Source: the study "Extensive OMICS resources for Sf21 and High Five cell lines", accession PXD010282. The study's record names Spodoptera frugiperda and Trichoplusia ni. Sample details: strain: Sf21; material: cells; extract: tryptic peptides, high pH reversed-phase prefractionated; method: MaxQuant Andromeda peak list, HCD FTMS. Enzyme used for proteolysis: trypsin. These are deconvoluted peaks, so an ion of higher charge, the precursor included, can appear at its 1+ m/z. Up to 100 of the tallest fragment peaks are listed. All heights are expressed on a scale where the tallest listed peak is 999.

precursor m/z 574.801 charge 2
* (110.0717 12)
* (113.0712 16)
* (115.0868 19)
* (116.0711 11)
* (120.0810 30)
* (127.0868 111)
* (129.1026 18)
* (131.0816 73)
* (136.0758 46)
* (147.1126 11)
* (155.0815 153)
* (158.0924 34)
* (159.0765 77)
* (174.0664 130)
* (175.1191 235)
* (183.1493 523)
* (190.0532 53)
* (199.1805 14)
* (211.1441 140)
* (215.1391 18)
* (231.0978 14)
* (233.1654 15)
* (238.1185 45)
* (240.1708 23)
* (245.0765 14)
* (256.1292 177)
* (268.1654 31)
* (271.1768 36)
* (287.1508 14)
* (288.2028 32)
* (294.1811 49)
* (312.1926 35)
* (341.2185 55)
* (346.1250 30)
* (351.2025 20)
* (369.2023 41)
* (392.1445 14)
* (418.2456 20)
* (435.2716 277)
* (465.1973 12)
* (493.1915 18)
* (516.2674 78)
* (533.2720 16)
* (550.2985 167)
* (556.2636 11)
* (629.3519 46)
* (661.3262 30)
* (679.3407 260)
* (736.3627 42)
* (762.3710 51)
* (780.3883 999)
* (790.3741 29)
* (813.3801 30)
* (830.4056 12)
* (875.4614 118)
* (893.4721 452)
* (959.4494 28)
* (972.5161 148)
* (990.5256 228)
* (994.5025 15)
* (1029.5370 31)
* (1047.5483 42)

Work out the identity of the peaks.
175.12 (y1), 288.20 (y2), 435.27 (y3), 550.30 (y4), 679.34 (y5), 780.39 (y6), 893.47 (y7), 990.53 (y8), 1047.55 (y9), 159.08 (b2), 256.13 (b3), 158.09 (y1-NH3), 271.18 (y2-NH3), 418.25 (y3-NH3), 533.27 (y4-NH3), 661.33 (y5-H2O), 762.37 (y6-H2O), 875.46 (y7-H2O), 972.52 (y8-H2O), 1029.54 (y9-H2O), 238.12 (b3-H2O), 351.20 (b4-H2O), 131.08 (a2), 127.09 (int. GP-CO), 155.08 (int. GP), 183.15 (int. PL-CO), 211.14 (int. PL), 215.14 (int. LT), 231.10 (int. TE), 245.08 (int. ED), 268.17 (int. GPL), 294.18 (int. PLT-H2O), 312.19 (int. PLT), 346.13 (int. TED), 392.14 (int. EDF), 493.19 (int. TEDF), 556.26 (int. PLTED), 120.08 (F immonium)

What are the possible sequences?
TGPLTEDFLR (99%)

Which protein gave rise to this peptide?
E1 ubiquitin-activating enzyme (LOC118269427, A0A2H1X2R9, Spodoptera frugiperda), residues 141 to 150; the same sequence is also encoded elsewhere (other genes: 1).